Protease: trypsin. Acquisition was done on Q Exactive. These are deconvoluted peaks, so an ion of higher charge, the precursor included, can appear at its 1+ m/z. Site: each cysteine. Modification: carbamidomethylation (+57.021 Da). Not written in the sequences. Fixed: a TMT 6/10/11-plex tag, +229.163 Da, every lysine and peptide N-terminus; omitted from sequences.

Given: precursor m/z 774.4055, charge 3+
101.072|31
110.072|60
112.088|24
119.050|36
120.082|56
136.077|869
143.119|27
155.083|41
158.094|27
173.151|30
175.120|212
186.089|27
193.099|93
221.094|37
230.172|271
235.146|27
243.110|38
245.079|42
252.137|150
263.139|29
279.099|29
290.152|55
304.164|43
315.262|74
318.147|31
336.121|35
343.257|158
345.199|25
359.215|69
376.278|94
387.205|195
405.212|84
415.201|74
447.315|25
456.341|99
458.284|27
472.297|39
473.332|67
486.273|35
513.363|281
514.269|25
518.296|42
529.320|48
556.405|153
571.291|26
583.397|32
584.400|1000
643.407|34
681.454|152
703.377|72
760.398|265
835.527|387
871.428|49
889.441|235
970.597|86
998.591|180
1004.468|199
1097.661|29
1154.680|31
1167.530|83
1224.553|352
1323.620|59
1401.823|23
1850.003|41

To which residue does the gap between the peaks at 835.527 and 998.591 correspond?
The distance between the peaks is 163.064, which fits the residue mass of tyrosine (Y), 163.063.

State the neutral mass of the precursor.
2320.195 Da, obtained as 3 × (m/z − 1.00728).

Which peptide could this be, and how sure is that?
LIGAPPGYVGYDEGGQLTER
Probability: 99%

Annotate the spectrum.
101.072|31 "imm(Q)"
110.072|60 "?"
112.088|24 "imm(R-NH3)"
119.050|36 "?"
120.082|56 "?"
136.077|869 "imm(Y)"
143.119|27 "?"
155.083|41 "int(PG)"
158.094|27 "y1-NH3"
173.151|30 "?"
175.120|212 "y1"
186.089|27 "int(GQ)"
193.099|93 "int(GY-CO)"
221.094|37 "int(GY)"
230.172|271 "tag ion"
235.146|27 "int(YV-CO)"
243.110|38 "int(GGQ)"
245.079|42 "int(DE)"
252.137|150 "int(PPG)"
263.139|29 "int(YV)"
279.099|29 "int(YD)"
290.152|55 "?"
304.164|43 "y2"
315.262|74 "a1"
318.147|31 "int(PGY)"
336.121|35 "int(GYD)"
343.257|158 "b1"
345.199|25 "?"
359.215|69 "?"
376.278|94 "?"
387.205|195 "y3-H2O"
405.212|84 "y3"
415.201|74 "int(PPGY)"
447.315|25 "?"
456.341|99 "b2"
458.284|27 "?"
472.297|39 "?"
473.332|67 "?"
486.273|35 "?"
513.363|281 "b3"
514.269|25 "int(PPGYV)"
518.296|42 "y4"
529.320|48 "?"
556.405|153 "a4"
571.291|26 "int(PPGYVG)"
583.397|32 "?"
584.400|1000 "b4"
643.407|34 "?"
681.454|152 "b5"
703.377|72 "y6"
760.398|265 "y7"
835.527|387 "b7"
871.428|49 "y8-H2O"
889.441|235 "y8"
970.597|86 "a8"
998.591|180 "b8"
1004.468|199 "y9"
1097.661|29 "b9"
1154.680|31 "b10"
1167.530|83 "y10"
1224.553|352 "y11"
1323.620|59 "y12"
1401.823|23 "?"
1850.003|41 "?"

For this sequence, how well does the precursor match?
Theoretical m/z 774.4040; mass error +1.9 ppm.

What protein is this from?
ATP-dependent Clp protease ATP-binding subunit (clpC2, Q0K1F3), residues 673 to 692.

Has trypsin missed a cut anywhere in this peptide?
None.

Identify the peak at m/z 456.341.
What appears at m/z 456.341 is b2, namely the first 2 residues (LI), charge 1+.